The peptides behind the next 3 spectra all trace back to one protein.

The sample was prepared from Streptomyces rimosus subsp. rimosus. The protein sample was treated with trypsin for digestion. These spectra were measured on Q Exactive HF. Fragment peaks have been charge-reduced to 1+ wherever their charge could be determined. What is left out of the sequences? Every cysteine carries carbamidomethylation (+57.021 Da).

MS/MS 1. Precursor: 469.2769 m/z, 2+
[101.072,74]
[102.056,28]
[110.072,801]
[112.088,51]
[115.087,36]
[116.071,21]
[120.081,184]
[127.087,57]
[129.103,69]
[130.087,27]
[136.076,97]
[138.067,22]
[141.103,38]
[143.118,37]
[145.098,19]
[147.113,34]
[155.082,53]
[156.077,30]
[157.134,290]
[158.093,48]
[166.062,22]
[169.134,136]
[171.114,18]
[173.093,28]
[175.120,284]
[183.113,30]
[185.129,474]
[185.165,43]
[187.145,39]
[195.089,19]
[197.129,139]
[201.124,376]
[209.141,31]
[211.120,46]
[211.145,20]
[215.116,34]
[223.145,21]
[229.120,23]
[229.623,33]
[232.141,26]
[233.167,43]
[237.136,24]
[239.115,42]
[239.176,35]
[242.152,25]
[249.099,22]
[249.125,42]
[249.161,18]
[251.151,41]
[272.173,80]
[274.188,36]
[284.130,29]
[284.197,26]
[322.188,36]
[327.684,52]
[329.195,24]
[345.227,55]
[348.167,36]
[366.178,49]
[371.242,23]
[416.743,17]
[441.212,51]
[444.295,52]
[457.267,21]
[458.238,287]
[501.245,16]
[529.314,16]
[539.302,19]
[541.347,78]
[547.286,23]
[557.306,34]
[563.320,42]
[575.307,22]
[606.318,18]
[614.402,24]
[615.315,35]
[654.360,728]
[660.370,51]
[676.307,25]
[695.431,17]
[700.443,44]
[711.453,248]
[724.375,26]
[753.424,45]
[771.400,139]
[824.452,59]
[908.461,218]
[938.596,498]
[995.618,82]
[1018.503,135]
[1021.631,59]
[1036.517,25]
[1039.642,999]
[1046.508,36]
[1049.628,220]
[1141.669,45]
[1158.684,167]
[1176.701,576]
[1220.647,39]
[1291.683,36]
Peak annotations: 175.12 y1 | 458.24 y4 | 229.62 y4++ | 557.31 y5 | 654.36 y6 | 327.68 y6++ | 753.42 y7 | 185.13 b2 | 284.20 b3 | 158.09 y1-NH3 | 441.21 y4-NH3 | 157.13 a2 | 112.09 imm. R-NH3
Suggested sequence: IAVPVPADR [0.99]

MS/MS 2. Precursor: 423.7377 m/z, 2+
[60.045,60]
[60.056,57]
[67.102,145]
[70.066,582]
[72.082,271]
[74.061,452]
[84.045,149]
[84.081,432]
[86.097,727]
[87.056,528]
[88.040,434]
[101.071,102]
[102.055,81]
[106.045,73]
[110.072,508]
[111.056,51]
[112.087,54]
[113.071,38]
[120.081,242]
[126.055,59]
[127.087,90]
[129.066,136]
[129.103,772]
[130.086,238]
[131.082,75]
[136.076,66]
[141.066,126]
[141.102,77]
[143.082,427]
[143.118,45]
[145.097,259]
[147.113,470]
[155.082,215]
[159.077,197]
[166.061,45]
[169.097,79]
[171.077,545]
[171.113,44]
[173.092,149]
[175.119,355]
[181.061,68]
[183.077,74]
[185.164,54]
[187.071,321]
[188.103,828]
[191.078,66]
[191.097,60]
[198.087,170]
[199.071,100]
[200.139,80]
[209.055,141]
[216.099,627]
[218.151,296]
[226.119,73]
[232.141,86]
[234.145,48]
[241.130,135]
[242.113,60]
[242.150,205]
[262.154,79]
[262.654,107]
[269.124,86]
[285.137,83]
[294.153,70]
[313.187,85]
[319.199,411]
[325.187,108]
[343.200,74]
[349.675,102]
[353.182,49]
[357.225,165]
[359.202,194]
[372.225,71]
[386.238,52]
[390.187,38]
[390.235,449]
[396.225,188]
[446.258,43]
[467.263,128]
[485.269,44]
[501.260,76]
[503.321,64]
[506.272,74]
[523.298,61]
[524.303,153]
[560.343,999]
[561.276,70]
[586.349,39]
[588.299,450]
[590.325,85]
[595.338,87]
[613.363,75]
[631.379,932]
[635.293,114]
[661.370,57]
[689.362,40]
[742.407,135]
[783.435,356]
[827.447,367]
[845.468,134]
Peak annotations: 147.11 y1 | 218.15 y2 | 319.20 y3 | 390.24 y4 | 503.32 y5 | 560.34 y6 | 631.38 y7 | 216.10 b2 | 129.10 y1-H2O | 130.09 y1-NH3 | 200.14 y2-H2O | 372.23 y4-H2O | 613.36 y7-H2O | 198.09 b2-H2O | 199.07 b2-NH3 | 269.12 b3-H2O | 87.06 a1 | 188.10 a2 | 242.15 AGL internal | 313.19 AGLA internal | 343.20 TAGL internal | 74.06 imm. T | 84.08 imm. K-NH3 | 86.10 imm. L/I
Suggested sequence: NTAGLATAK [0.99]

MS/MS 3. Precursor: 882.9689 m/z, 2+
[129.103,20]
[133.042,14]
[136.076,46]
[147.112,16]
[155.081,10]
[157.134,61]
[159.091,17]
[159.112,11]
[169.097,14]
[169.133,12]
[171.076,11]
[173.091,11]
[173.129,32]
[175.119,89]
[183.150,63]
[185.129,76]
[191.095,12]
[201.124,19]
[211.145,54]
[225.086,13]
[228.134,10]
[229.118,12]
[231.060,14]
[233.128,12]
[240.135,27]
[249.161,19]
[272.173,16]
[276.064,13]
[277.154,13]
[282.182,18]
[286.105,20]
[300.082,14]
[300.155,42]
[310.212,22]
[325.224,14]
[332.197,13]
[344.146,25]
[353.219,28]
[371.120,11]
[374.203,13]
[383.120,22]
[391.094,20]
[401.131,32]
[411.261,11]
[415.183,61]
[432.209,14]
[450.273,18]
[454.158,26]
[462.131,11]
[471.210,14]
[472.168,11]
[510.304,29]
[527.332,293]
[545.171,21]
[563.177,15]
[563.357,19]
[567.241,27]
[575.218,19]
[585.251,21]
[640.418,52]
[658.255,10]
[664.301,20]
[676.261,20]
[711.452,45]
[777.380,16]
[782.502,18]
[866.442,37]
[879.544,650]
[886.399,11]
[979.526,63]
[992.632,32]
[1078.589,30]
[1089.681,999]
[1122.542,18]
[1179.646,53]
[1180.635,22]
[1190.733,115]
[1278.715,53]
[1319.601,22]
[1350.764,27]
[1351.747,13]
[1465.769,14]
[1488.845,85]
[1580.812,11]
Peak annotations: 175.12 y1 | 527.33 y5 | 640.42 y6 | 711.45 y7 | 782.50 y8 | 879.54 y9 | 992.63 y10 | 1089.68 y11 | 1190.73 y12 | 1350.76 y13 | 1465.77 y14 | 1580.81 y15 | 185.13 b2 | 300.16 b3 | 415.18 b4 | 575.22 b5 | 676.26 b6 | 886.40 b8 | 510.30 y5-NH3 | 658.26 b6-H2O | 157.13 a2 | 169.10 PA internal | 183.15 PL-CO internal | 201.12 LD-CO internal | 211.15 PL internal | 229.12 LD internal | 231.06 DD internal | 240.14 PAA internal | 276.06 DC internal | 282.18 LPA internal | 344.15 LDD internal | 353.22 LPAA internal | 391.09 DDC internal | 450.27 PLPAA internal | 563.36 PLPAAI internal | 133.04 imm. C(cam)
Suggested sequence: ALDDCTPLPAAIPAALR [0.99]

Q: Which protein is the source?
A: Glycosyl transferase family 2 (SRIMR7_08420, A0ABY3YVV1).

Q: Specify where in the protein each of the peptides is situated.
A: ALDDCTPLPAAIPAALR (45-61), IAVPVPADR (126-134), NTAGLATAK (142-150).

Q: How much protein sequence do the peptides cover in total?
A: They cover 10% of the protein, 35 of its 350 residues.